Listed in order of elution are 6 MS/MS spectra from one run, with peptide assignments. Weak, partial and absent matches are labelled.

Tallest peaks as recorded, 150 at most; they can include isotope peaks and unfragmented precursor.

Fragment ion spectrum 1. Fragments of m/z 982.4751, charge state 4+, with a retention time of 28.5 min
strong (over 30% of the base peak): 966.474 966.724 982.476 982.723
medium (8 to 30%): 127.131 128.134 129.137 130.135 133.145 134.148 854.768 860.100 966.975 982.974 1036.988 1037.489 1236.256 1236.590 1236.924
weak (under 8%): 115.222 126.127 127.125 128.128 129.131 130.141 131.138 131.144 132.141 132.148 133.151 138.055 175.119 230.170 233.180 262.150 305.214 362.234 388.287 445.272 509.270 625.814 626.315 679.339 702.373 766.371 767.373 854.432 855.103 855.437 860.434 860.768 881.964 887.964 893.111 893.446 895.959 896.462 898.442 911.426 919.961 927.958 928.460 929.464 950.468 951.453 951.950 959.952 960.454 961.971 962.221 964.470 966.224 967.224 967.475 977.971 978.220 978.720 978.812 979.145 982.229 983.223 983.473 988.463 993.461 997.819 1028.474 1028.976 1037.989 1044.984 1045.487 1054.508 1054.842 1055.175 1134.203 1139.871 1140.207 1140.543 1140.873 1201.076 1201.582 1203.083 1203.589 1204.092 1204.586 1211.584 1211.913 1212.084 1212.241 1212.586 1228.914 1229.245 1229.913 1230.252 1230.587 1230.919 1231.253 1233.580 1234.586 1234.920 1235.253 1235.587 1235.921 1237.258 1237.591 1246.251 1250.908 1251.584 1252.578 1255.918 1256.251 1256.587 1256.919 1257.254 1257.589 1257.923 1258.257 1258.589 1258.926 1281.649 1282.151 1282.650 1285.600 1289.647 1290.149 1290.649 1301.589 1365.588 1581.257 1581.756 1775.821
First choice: [+304.2071]-GM[+15.9949]P[+15.9949]GSP[+15.9949]GGPGSDGK[+304.2071]P[+15.9949]GPP[+15.9949]GSQGESGRP[+15.9949]GPP[+15.9949]GPSGPR - doubtful; else [+304.2071]-GM[+15.9949]P[+15.9949]GSP[+15.9949]GGP[+15.9949]GSDGK[+304.2071]PGPP[+15.9949]GSQGESGRP[+15.9949]GP[+15.9949]PGPSGPR - doubtful
These differ only in where the modification sits.
Fragment assignments, taking the likeliest candidate: 175.119: y1 +R | 950.468: y10 | 625.814: y13 2+ +SGR | 911.426: y19 2+ | 959.952: y20 2+ +P | 988.463: y21 2+ +G | 1044.984: y22 2+ +P[+15.9949] | 1289.647: y24 2+ +GK[+304.2071] | 860.100: y24 3+ | 898.442: y25 3+ +D | 978.812: y28 3+ +PGS | 997.819: y29 3+ +G | 1581.257: y31 2+ +P[+15.9949]G | 1054.508: y31 3+ | 1140.207: y34 3+ +P[+15.9949]GS | 362.234: b1 +[+304.2071]-G | 509.270: b2 +M[+15.9949] | 679.339: b4 +P[+15.9949]G | 766.371: b5 +S | 993.461: b8 +P[+15.9949]GG | 919.961: b14 2+ | 1251.584: b35 3+ | 445.272: b2-CH4SO | 702.373: b5-CH4SO | 929.464: b8-CH4SO | 1285.600: b12-CH4SO | 966.474: precursor-CH4SO 4+ | 977.971: precursor-H2O 4+ | 978.220: precursor-NH3 4+ | 982.476: precursor 4+ | 305.214: tag ion | 126.127: tag reporter | 127.125: tag reporter | 127.131: tag reporter | 128.128: tag reporter | 128.134: tag reporter | 129.131: tag reporter | 129.137: tag reporter | 130.135: tag reporter | 130.141: tag reporter | 131.138: tag reporter | 131.144: tag reporter | 132.141: tag reporter | 132.148: tag reporter | 133.145: tag reporter | 133.151: tag reporter | 134.148: tag reporter | 626.315: y13 2+ M+1 | 767.373: b5 M+1 | 860.434: y24 3+ M+1 | 860.768: y24 3+ M+2 | 960.454: y20 2+ M+1 | 966.724: precursor-CH4SO 4+ M+1 | 966.975: precursor-CH4SO 4+ M+2 | 967.224: precursor-CH4SO 4+ M+3 | 979.145: y28 3+ M+1 | 982.723: precursor 4+ M+1 | 982.974: precursor 4+ M+2 | 983.223: precursor 4+ M+3 | 1045.487: y22 2+ M+1 | 1054.842: y31 3+ M+1 | 1055.175: y31 3+ M+2 | 1140.543: y34 3+ M+1 | 1140.873: y34 3+ M+2 | 1290.149: y24 2+ M+1 | 1290.649: y24 2+ M+2 | 1581.756: y31 2+ M+1

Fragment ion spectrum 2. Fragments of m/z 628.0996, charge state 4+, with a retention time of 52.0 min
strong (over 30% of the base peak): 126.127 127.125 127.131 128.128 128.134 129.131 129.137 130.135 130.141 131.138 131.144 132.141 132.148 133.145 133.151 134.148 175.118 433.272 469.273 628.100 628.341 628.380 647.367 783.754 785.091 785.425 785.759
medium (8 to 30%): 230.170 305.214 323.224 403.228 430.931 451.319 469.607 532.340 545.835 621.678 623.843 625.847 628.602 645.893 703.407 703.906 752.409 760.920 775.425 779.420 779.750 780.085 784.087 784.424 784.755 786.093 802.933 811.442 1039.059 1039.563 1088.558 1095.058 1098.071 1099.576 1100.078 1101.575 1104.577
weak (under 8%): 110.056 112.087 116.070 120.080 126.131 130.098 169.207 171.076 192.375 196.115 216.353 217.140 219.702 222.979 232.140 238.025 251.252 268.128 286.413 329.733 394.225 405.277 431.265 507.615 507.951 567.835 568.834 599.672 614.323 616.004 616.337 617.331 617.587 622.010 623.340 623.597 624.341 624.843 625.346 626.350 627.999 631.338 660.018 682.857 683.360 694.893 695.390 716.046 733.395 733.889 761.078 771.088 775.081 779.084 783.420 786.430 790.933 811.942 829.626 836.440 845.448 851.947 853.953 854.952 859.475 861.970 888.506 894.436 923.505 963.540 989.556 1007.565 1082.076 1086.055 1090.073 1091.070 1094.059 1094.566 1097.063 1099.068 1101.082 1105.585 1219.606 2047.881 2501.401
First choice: [+304.2071]-QVDQLTN[+0.9840]DK[+304.2071]ARVEVER - confident
PTMs: a TMTpro tag on the N-terminus, deamidation on N7 and a TMTpro tag on K9 | Calculated mass: 2508.3793 Da | Stretches of unproven order: K9-A10, V12-E13, V14-E15
Fragment assignments: 175.118: y1 +R | 403.228: y3 +VE | 631.338: y5 +VE | 394.225: y6 2+ +R | 645.893: y8 2+ +K[+304.2071]A | 430.931: y8 3+ | 703.407: y9 2+ +D | 469.273: y9 3+ | 760.920: y10 2+ +N[+0.9840] | 507.615: y10 3+ | 811.442: y11 2+ +T | 621.678: y13 3+ +QL | 660.018: y14 3+ +D | 1039.059: y15 2+ +V | 433.272: b1 +[+304.2071]-Q | 532.340: b2 +V | 647.367: b3 +D | 775.425: b4 +Q | 888.506: b5 +L | 989.556: b6 +T | 1104.577: b7 +N[+0.9840] | 1219.606: b8 +D | 861.970: b10 2+ +K[+304.2071]A | 694.893: y9-NH3 2+ | 752.409: y10-NH3 2+ | 802.933: y11-NH3 2+ | 859.475: y12-NH3 2+ | 923.505: y13-NH3 2+ | 405.277: a1 | 623.597: precursor-H2O 4+ | 623.843: precursor-NH3 4+ | 628.100: precursor 4+ | 112.087: immonium R-NH3 | 305.214: tag ion | 126.127: tag reporter | 126.131: tag reporter | 127.125: tag reporter | 127.131: tag reporter | 128.128: tag reporter | 128.134: tag reporter | 129.131: tag reporter | 129.137: tag reporter | 130.135: tag reporter | 130.141: tag reporter | 131.138: tag reporter | 131.144: tag reporter | 132.141: tag reporter | 132.148: tag reporter | 133.145: tag reporter | 133.151: tag reporter | 134.148: tag reporter | 431.265: y8 3+ M+1 | 469.607: y9 3+ M+1 | 507.951: y10 3+ M+1 | 622.010: y13 3+ M+1 | 695.390: y9-NH3 2+ M+1 | 703.906: y9 2+ M+1 | 811.942: y11 2+ M+1 | 1039.563: y15 2+ M+1 | 1105.585: b7 M+1

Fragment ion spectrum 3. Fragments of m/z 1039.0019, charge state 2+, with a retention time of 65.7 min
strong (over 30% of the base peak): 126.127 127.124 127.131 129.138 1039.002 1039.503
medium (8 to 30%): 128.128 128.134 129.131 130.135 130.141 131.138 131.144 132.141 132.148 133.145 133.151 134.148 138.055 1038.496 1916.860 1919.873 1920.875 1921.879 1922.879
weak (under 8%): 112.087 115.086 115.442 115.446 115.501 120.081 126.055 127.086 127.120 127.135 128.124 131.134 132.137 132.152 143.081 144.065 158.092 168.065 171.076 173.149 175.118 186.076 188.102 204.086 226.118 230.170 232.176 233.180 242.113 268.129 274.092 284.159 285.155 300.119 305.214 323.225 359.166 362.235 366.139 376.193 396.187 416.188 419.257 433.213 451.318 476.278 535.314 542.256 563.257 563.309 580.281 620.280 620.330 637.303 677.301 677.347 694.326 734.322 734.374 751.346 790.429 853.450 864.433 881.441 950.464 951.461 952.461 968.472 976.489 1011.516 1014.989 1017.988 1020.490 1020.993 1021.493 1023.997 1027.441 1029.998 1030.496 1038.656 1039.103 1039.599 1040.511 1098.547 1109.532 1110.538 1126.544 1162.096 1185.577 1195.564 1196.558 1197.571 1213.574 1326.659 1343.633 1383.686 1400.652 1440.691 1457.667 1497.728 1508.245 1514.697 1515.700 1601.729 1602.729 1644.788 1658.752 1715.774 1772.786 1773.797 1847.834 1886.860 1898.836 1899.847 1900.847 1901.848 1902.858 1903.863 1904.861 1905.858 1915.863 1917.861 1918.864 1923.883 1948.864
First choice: [+304.2071]-GGGSGGGFSASSLGGGFGGGSR - confident
PTMs: a TMTpro tag on the N-terminus | Calculated mass: 2075.9945 Da | Peptide ends: one end was not made by the enzyme | Stretches of unproven order: A10-S11, G19-S21
Fragment assignments: 175.118: y1 +R | 376.193: y4 +GGS | 433.213: y5 +G | 580.281: y6 +F | 637.303: y7 +G | 694.326: y8 +G | 751.346: y9 +G | 864.433: y10 +L | 951.461: y11 +S | 1109.532: y13 +AS | 1196.558: y14 +S | 1343.633: y15 +F | 1400.652: y16 +G | 1457.667: y17 +G | 1514.697: y18 +G | 1601.729: y19 +S | 1658.752: y20 +G | 1715.774: y21 +G | 362.235: b1 +[+304.2071]-G | 419.257: b2 +G | 476.278: b3 +G | 563.309: b4 +S | 620.330: b5 +G | 677.347: b6 +G | 734.374: b7 +G | 881.441: b8 +F | 968.472: b9 +S | 1126.544: b11 +AS | 1213.574: b12 +S | 1326.659: b13 +L | 1383.686: b14 +G | 1440.691: b15 +G | 1497.728: b16 +G | 1644.788: b17 +F | 158.092: y1-NH3 | 359.166: y4-NH3 | 416.188: y5-NH3 | 563.257: y6-NH3 | 620.280: y7-NH3 | 677.301: y8-NH3 | 734.322: y9-NH3 | 1020.490: y12-H2O | 950.464: b9-H2O | 1195.564: b12-H2O | 535.314: a4 | 853.450: a8 | 1098.547: a11 | 1185.577: a12 | 1029.998: precursor-H2O 2+ | 1039.002: precursor 2+ | 285.155: int LGGG | 112.087: immonium R-NH3 | 120.081: immonium F | 305.214: tag ion | 126.127: tag reporter | 127.120: tag reporter | 127.124: tag reporter | 127.131: tag reporter | 127.135: tag reporter | 128.124: tag reporter | 128.128: tag reporter | 128.134: tag reporter | 129.131: tag reporter | 129.138: tag reporter | 130.135: tag reporter | 130.141: tag reporter | 131.134: tag reporter | 131.138: tag reporter | 131.144: tag reporter | 132.137: tag reporter | 132.141: tag reporter | 132.148: tag reporter | 132.152: tag reporter | 133.145: tag reporter | 133.151: tag reporter | 134.148: tag reporter | 952.461: y11 M+1 | 1030.496: precursor-H2O 2+ M+1 | 1039.503: precursor 2+ M+1 | 1110.538: y13 M+1 | 1197.571: y14 M+1 | 1515.700: y18 M+1 | 1602.729: y19 M+1

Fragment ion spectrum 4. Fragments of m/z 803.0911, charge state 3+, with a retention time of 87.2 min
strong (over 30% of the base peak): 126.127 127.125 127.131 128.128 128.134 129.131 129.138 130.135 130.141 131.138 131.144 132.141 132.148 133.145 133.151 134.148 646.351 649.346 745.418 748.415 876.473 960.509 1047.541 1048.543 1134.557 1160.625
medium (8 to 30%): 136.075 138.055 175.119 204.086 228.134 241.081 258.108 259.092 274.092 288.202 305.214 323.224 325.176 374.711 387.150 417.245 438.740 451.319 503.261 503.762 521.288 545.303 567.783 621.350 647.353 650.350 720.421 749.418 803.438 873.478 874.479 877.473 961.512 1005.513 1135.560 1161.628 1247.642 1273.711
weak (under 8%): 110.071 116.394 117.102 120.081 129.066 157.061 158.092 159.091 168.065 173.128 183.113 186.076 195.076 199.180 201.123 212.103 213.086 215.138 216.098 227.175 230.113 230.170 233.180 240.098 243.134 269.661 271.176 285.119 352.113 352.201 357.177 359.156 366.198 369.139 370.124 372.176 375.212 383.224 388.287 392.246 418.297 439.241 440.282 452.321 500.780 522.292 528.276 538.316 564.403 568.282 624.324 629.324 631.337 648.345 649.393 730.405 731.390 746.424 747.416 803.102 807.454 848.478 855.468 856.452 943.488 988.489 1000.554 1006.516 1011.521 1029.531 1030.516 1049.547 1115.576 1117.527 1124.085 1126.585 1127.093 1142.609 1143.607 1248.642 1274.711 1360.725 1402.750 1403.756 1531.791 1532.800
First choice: [+304.2071]-SEQVQEELLSSQVTQELR - confident
PTMs: a TMTpro tag on the N-terminus | Calculated mass: 2406.2563 Da | Peptide ends: one end was not made by the enzyme | Stretches of unproven order: none
Fragment assignments: 175.119: y1 +R | 288.202: y2 +L | 417.245: y3 +E | 545.303: y4 +Q | 646.351: y5 +T | 745.418: y6 +V | 873.478: y7 +Q | 960.509: y8 +S | 1047.541: y9 +S | 1160.625: y10 +L | 1273.711: y11 +L | 1402.750: y12 +E | 1531.791: y13 +E | 392.246: b1 +[+304.2071]-S | 521.288: b2 +E | 649.346: b3 +Q | 748.415: b4 +V | 876.473: b5 +Q | 1005.513: b6 +E | 1134.557: b7 +E | 1247.642: b8 +L | 1360.725: b9 +L | 158.092: y1-NH3 | 271.176: y2-NH3 | 528.276: y4-NH3 | 629.324: y5-NH3 | 855.468: y7-H2O | 856.452: y7-NH3 | 943.488: y8-NH3 | 1029.531: y9-H2O | 1030.516: y9-NH3 | 1142.609: y10-H2O | 1143.607: y10-NH3 | 631.337: b3-H2O | 730.405: b4-H2O | 731.390: b4-NH3 | 988.489: b6-NH3 | 1117.527: b7-NH3 | 621.350: a3 | 720.421: a4 | 848.478: a5 | 173.128: int LS-CO | 183.113: int LS-H2O | 199.180: int LL-CO | 201.123: int LS | 212.103: int TQ-H2O | 215.138: int EL-CO | 216.098: int SQ | 227.175: int LL | 228.134: int QV | 230.113: int TQ | 240.098: int EQ-H2O | 241.081: int EE-H2O | 243.134: int EL | 258.108: int EQ | 259.092: int EE | 357.177: int EQV | 359.156: int TQE | 369.139: int QEE-H2O | 372.176: int EEL | 387.150: int QEE | 305.214: tag ion | 126.127: tag reporter | 127.125: tag reporter | 127.131: tag reporter | 128.128: tag reporter | 128.134: tag reporter | 129.131: tag reporter | 129.138: tag reporter | 130.135: tag reporter | 130.141: tag reporter | 131.138: tag reporter | 131.144: tag reporter | 132.141: tag reporter | 132.148: tag reporter | 133.145: tag reporter | 133.151: tag reporter | 134.148: tag reporter | 522.292: b2 M+1 | 647.353: y5 M+1 | 650.350: b3 M+1 | 746.424: y6 M+1 | 749.418: b4 M+1 | 874.479: y7 M+1 | 877.473: b5 M+1 | 961.512: y8 M+1 | 1006.516: b6 M+1 | 1048.543: y9 M+1 | 1049.547: y9 M+2 | 1135.560: b7 M+1 | 1161.628: y10 M+1 | 1248.642: b8 M+1 | 1274.711: y11 M+1 | 1403.756: y12 M+1 | 1532.800: y13 M+1

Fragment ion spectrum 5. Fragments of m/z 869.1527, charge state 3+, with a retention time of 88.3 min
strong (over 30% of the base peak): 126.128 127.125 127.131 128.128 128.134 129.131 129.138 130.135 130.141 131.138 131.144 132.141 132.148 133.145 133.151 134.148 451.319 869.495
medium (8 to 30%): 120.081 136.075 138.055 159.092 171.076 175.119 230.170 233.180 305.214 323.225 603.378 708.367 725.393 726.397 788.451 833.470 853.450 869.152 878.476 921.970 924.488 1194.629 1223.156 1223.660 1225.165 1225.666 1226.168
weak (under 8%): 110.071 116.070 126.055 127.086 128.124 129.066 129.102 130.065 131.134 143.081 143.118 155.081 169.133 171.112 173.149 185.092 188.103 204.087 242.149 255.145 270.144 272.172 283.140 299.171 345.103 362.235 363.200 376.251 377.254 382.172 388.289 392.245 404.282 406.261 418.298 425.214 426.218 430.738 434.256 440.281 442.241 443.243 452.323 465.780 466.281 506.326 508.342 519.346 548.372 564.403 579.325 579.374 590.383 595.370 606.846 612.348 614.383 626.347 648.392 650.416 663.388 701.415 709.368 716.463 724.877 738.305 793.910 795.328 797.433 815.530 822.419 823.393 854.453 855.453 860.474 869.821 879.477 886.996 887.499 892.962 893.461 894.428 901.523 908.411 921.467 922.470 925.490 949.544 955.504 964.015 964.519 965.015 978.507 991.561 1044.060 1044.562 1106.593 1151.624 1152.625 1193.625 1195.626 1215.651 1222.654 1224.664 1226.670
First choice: no confident match

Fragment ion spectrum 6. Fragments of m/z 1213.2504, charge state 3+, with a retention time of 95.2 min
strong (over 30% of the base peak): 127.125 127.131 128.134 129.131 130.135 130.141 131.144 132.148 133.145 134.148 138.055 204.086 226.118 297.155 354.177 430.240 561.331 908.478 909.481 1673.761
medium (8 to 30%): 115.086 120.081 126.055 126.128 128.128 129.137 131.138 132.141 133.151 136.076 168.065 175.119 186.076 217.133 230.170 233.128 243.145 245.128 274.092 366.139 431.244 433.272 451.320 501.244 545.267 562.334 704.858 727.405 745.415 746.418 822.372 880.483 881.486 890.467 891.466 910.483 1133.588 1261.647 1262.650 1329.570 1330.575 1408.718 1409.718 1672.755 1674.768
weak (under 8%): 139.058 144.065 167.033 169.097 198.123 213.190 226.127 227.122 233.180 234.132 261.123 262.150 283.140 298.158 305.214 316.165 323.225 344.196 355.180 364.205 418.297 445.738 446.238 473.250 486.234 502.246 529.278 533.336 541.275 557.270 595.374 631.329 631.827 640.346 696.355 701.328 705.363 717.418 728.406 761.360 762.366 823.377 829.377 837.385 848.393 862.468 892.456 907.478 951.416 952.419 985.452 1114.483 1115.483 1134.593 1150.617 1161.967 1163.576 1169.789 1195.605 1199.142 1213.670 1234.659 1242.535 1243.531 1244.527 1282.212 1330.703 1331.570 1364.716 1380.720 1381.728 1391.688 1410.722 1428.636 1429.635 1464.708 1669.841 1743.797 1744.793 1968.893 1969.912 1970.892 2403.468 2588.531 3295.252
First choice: [+304.2071]-QQPSYPQQFPYPQAPFVSQYENYDPASR selected as M+1 - confident
PTMs: a TMTpro tag on the N-terminus | Calculated mass: 3635.7282 Da | Stretches of unproven order: P3-S4, P6-Q7, P10-Y11, P12-Q13, P15-F16, N22-Y23, P25-A26
Fragment assignments: 175.119: y1 +R | 262.150: y2 +S | 430.240: y4 +PA | 545.267: y5 +D | 822.372: y7 +NY | 951.416: y8 +E | 1114.483: y9 +Y | 1242.535: y10 +Q | 1329.570: y11 +S | 1428.636: y12 +V | 1672.755: y14 +PF | 1743.797: y15 +A | 1968.893: y17 +PQ | 433.272: b1 +[+304.2071]-Q | 561.331: b2 +Q | 745.415: b4 +PS | 908.478: b5 +Y | 1133.588: b7 +PQ | 1261.647: b8 +Q | 1408.718: b9 +F | 727.405: b4-H2O | 890.467: b5-H2O | 1391.688: b9-NH3 | 533.336: a2 | 717.418: a4 | 880.483: a5 | 1380.720: a9 | 169.097: int AP | 198.123: int QP-CO | 217.133: int FP-CO | 226.118: int QP | 233.128: int YP-CO | 245.128: int FP | 261.123: int YP | 297.155: int PQA | 316.165: int APF | 344.196: int PFV | 354.177: int PQQ | 486.234: int PYPQ | 501.244: int PQQF | 541.275: int PQAPF | 557.270: int PYPQA | 640.346: int PQAPFV | 701.328: int PSYPQQ | 761.360: int PQQFPY | 120.081: immonium F | 136.076: immonium Y | 305.214: tag ion | 126.128: tag reporter | 127.125: tag reporter | 127.131: tag reporter | 128.128: tag reporter | 128.134: tag reporter | 129.131: tag reporter | 129.137: tag reporter | 130.135: tag reporter | 130.141: tag reporter | 131.138: tag reporter | 131.144: tag reporter | 132.141: tag reporter | 132.148: tag reporter | 133.145: tag reporter | 133.151: tag reporter | 134.148: tag reporter | 227.122: int QP M+1 | 234.132: int YP-CO M+1 | 298.158: int PQA M+1 | 355.180: int PQQ M+1 | 431.244: y4 M+1 | 502.246: int PQQF M+1 | 562.334: b2 M+1 | 728.406: b4-H2O M+1 | 746.418: b4 M+1 | 762.366: int PQQFPY M+1 | 823.377: y7 M+1 | 881.486: a5 M+1 | 891.466: b5-H2O M+1 | 909.481: b5 M+1 | 910.483: b5 M+2 | 952.419: y8 M+1 | 1115.483: y9 M+1 | 1134.593: b7 M+1 | 1243.531: y10 M+1 | 1244.527: y10 M+2 | 1262.650: b8 M+1 | 1330.575: y11 M+1 | 1331.570: y11 M+2 | 1381.728: a9 M+1 | 1409.718: b9 M+1 | 1410.722: b9 M+2 | 1429.635: y12 M+1 | 1673.761: y14 M+1 | 1674.768: y14 M+2 | 1744.793: y15 M+1 | 1969.912: y17 M+1

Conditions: The origin of the sample is Homo sapiens. Protein cleavage by trypsin. Tandem mass spectra were obtained on Orbitrap Exploris 480 by means of HCD fragmentation.